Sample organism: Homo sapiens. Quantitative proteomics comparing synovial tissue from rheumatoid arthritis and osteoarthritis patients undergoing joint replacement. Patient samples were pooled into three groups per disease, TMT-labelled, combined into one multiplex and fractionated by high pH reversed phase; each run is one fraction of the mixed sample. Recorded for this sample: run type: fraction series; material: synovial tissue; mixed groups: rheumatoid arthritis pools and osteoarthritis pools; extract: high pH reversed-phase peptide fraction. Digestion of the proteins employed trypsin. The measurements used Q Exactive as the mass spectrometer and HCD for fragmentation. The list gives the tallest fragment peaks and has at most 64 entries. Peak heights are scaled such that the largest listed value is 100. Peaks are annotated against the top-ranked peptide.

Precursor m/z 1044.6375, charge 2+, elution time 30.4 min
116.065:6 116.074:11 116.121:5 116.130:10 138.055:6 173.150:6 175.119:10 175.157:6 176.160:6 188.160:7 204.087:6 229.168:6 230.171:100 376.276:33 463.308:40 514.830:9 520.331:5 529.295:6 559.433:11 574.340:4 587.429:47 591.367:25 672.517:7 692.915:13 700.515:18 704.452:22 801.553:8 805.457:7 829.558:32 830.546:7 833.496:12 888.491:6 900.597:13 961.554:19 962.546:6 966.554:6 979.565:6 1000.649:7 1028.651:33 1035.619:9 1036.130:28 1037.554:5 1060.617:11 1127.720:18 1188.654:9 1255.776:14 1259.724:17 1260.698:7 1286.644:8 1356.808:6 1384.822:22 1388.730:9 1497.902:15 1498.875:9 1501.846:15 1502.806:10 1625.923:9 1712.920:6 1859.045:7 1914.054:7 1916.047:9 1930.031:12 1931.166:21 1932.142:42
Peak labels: y1 +K[TMT6plex] (376.276); y2 +S (463.308); y3 +Q (591.367); y4 +L (704.452); y5 +E (833.496); y6 +Q (961.554); y7 +V (1060.617); y9 +AQ (1259.724); y11 +LE (1501.846); b1 +[TMT6plex]-K[TMT6plex] (587.429); b2 +L (700.515); b3 +E (829.558); b4 +A (900.597); b5 +Q (1028.651); b6 +V (1127.720); b7 +Q (1255.776); b8 +E (1384.822); b8²⁺ (692.915); b9 +L (1497.902); y3-NH3 (574.340); a1 (559.433); a2 (672.517); a3 (801.553); p-NH3²⁺ (1036.130); intact tag (230.171)
Leading candidate: [TMT6plex]-K[TMT6plex]LEAQVQELQSK[TMT6plex], 0.99
PTMs: a TMT 6/10/11-plex tag on the N-terminus, a TMT 6/10/11-plex tag on K1 and a TMT 6/10/11-plex tag on K12
Chemical formula: C84[13C]12H165N20[15N]3O27
Error: +2.2 ppm
Matched intensity: 63%
Cleavages seen: 11 of 11
Species: Homo sapiens